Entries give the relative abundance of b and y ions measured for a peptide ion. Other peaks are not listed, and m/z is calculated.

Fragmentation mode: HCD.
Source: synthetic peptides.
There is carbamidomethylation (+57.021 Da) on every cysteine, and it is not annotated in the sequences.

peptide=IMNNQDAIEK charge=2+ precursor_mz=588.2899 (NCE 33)
147.113 140 y1
245.132 230 b2
276.155 170 y2
359.175 40 b3
389.239 100 y3
409.206 20 y7^2
460.277 180 y4
466.228 40 y8^2
473.218 10 b4
531.748 100 y9^2
575.304 200 y5
703.362 130 y6
787.340 20 b7
817.405 280 y7
931.448 999 y8
1062.488 340 y9

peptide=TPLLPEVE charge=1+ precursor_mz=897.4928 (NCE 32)
148.060 50 y1
199.108 220 b2
247.129 180 y2
312.192 999 b3
376.171 30 y3
425.276 390 b4
473.224 849 y4
522.329 20 b5
586.308 100 y5
651.371 60 b6
750.440 30 b7

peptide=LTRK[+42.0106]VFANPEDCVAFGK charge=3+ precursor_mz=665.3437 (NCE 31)
147.113 210 y1
186.124 30 b3^2
204.134 310 y2
215.139 110 b2
320.711 100 b5^2
351.203 240 y3
371.240 30 b3
394.245 90 b6^2
422.240 260 y4
486.785 40 b8^2
511.734 999 y9^2
521.308 110 y5
535.311 50 b9^2
541.346 30 b4
640.414 270 b5
681.339 200 y6
787.482 310 b6
796.366 509 y7
858.520 450 b7
925.408 240 y8
972.562 999 b8
1022.461 919 y9
1136.504 100 y10

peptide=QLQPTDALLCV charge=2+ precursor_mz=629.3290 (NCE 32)
118.086 80 y1
242.150 110 b2
278.117 999 y2
370.208 140 b3
391.201 100 y3
683.336 70 b6
754.373 320 b7
867.457 370 b8
980.541 110 b9

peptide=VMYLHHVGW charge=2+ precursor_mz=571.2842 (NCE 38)
205.097 549 y1
231.116 699 b2
262.119 470 y2
318.156 40 y5^2
361.187 80 y3
374.698 50 y6^2
394.180 180 b3
456.230 190 y7^2
498.246 999 y4
521.750 70 y8^2
635.305 599 y5
644.323 190 b5
748.389 330 y6
781.381 340 b6
911.452 370 y7
1042.493 130 y8

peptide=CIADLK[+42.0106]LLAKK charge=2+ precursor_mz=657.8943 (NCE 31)
147.113 150 y1
274.122 350 b2
275.208 80 y2
345.159 110 b3
346.245 120 y3
428.305 20 y7^2
459.329 120 y4
460.186 130 b4
485.818 20 y8^2
521.337 90 y9^2
572.413 110 y5
573.270 40 b5
577.879 50 y10^2
742.519 180 y6
743.376 20 b6
855.603 180 y7
856.460 30 b7
969.544 10 b8
970.630 290 y8
1041.667 999 y9
1154.751 20 y10